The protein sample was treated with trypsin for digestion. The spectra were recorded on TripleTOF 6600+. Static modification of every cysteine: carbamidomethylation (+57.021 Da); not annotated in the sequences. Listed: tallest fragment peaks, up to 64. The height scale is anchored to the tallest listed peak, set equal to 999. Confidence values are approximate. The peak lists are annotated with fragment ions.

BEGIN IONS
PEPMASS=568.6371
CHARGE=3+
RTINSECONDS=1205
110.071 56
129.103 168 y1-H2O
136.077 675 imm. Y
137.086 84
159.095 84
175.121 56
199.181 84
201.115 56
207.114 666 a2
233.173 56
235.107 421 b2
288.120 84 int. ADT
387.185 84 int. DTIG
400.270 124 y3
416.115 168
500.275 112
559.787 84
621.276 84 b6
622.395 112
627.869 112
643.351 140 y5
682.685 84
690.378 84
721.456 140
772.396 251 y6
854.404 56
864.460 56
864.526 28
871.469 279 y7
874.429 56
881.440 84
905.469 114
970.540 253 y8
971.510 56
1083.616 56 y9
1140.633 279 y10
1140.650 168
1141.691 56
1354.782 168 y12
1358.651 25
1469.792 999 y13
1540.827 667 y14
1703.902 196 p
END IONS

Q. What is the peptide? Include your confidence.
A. YADTIGLVVEQDRPK, 99%

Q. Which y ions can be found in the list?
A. y3, y5, y6, y7, y8, y9, y10, y12, y13 and y14.

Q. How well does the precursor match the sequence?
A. The calculated m/z is 568.6369, so the error is +0.3 ppm.